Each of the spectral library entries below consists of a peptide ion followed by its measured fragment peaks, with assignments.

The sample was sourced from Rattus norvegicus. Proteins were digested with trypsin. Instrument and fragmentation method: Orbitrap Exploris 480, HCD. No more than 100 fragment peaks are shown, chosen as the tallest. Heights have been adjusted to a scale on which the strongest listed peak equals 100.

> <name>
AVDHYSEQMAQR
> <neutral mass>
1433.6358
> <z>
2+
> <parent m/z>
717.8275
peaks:
110.071,48.8% <H immonium>
127.233,4.6%
129.102,17.3%
140.557,5.0%
143.118,18.8% <a2>
171.112,12.0% <b2>
175.118,22.0% <y1>
225.099,13.7% <internal DH-28>
228.133,4.6%
236.068,6.8%
253.092,20.9% <internal DH>
273.133,8.9% <internal HY-28>
283.200,4.9%
292.163,5.6%
301.130,11.1% <internal HY>
374.217,7.2% <y3>
395.203,31.1% <a4>
416.157,8.0% <internal DHY>
423.200,23.2% <b4>
453.208,8.2%
485.107,5.1%
505.256,6.8% <y4>
543.728,5.6%
558.266,18.4% <a5>
575.261,45.1% <y9^2>
586.260,23.3% <b5>
615.258,9.1%
623.764,7.8% <y10-18^2>
624.266,8.5% <y10-17^2>
632.771,44.5% <y10^2>
633.282,28.2%
636.287,5.0%
673.296,8.8% <b6>
682.302,5.4% <y11^2>
682.804,5.7% <y11^2 M+1>
685.306,30.1%
700.308,5.6%
708.820,32.4% <prec-18^2>
736.331,7.9%
762.357,14.8% <y6>
849.391,85.8% <y7>
991.412,9.4%
1012.453,100.0% <y8>
1149.491,9.0% <y9>
1150.530,7.2%
1257.609,5.8%
1264.537,18.6% <y10>
Chance of being right: 99%